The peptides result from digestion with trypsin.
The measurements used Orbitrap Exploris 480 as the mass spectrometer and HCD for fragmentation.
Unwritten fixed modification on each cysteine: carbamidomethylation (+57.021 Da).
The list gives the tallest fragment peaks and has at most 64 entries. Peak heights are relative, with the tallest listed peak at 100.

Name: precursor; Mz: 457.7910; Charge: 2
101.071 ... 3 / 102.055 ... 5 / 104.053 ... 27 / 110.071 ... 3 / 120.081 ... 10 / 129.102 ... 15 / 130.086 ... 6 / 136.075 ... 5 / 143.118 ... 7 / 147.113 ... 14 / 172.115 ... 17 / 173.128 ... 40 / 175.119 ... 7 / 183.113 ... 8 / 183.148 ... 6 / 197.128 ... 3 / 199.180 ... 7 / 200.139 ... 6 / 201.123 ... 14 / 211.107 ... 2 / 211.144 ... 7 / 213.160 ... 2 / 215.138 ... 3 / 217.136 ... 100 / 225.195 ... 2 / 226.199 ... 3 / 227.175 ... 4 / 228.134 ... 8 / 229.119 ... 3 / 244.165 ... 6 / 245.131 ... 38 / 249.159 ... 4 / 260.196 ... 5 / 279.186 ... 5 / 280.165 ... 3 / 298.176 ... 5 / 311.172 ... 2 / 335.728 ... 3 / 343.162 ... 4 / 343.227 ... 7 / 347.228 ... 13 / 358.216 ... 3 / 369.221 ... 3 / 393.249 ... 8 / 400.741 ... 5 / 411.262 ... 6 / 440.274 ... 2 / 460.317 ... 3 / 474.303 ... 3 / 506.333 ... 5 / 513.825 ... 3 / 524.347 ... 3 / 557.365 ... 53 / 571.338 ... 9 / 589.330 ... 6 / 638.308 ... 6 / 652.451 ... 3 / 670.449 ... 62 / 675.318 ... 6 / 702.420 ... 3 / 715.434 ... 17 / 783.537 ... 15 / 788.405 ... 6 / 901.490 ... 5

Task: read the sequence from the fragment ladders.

Given a precursor m/z of 457.7910 and a charge of 2+, the neutral mass equals 913.567 Da.

Reading from the C-terminal end, the y series starts at water plus a proton (19.018):
y1 147.113: +128.095 = K
y2 260.196: +113.083 = L/I
y3 347.228: +87.032 = S
y4 460.317: +113.089 = L/I
y5 557.365: +97.048 = P
y6 670.449: +113.084 = L/I
y7 783.537: +113.088 = L/I
Remainder from the last y ion to MH+: 131.04 = M

The b series goes from the N-terminus, and its starting value is a proton (1.007):
b2 245.131: +244.124 = perhaps F + P, or L/I + M (order unknown)
b3 358.216: +113.085 = L/I

Calculated mass 913.567 Da; matched peptide MILPISIK. The masses do not tell L from I, so that choice is not read from the ladders.

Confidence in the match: confident, 99%
Annotation: {"147.11": "y1", "260.20": "y2", "347.23": "y3", "460.32": "y4", "557.37": "y5", "279.19": "y5^2+", "670.45": "y6", "335.73": "y6^2+", "783.54": "y7", "245.13": "b2", "358.22": "b3", "129.10": "y1-H2O", "130.09": "y1-NH3", "217.14": "a2", "173.13": "internal IS-CO", "183.11": "internal IS-H2O", "183.15": "internal LP-CO", "199.18": "internal IL-CO", "201.12": "internal IS", "211.14": "internal LP", "227.18": "internal IL", "280.17": "internal PIS-H2O", "298.18": "internal PIS", "411.26": "internal LPIS", "104.05": "M immonium"}